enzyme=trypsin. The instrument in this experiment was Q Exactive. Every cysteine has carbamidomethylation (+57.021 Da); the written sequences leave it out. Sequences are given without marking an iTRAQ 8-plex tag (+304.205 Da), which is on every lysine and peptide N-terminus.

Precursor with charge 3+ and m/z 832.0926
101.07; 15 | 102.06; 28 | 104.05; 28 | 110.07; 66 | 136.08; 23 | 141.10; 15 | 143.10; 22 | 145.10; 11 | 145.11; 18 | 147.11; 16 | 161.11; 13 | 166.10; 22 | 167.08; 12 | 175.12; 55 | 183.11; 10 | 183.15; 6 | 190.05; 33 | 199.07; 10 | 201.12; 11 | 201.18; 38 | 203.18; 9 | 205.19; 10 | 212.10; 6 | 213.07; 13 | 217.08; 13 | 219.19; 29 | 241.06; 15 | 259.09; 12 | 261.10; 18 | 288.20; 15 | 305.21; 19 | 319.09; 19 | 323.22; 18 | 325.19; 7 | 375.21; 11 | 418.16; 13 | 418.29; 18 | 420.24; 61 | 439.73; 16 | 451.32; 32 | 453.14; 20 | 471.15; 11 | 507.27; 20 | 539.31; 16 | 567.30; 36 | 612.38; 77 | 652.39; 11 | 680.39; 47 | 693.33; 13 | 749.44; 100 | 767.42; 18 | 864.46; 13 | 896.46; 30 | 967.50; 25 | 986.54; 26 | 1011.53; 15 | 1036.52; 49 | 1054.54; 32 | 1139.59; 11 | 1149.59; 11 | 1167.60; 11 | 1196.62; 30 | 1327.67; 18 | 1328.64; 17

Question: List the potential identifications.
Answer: DFLSEASIMGQFDHPNIIR
Confidence in the match: 99%

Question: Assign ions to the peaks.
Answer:
* 175.12 = y1
* 288.20 = y2
* 612.38 = y5
* 749.44 = y6
* 864.46 = y7
* 1011.53 = y8
* 1139.59 = y9
* 1196.62 = y10
* 1327.67 = y11
* 420.24 = b1
* 567.30 = b2
* 680.39 = b3
* 767.42 = b4
* 896.46 = b5
* 967.50 = b6
* 1054.54 = b7
* 1167.60 = b8
* 1036.52 = b7-H2O
* 1149.59 = b8-H2O
* 539.31 = a2
* 652.39 = a3
* 183.11 = internal LS-H2O
* 199.07 = internal SE-H2O
* 201.12 = internal LS
* 212.10 = internal PN
* 217.08 = internal SE
* 325.19 = internal PNI
* 101.07 = imm(Q)
* 102.06 = imm(E)
* 104.05 = imm(M)
* 110.07 = imm(H)
* 305.21 = tag ion

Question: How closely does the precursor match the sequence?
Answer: Taking 832.0949 as the calculated m/z, the error equals -2.8 ppm.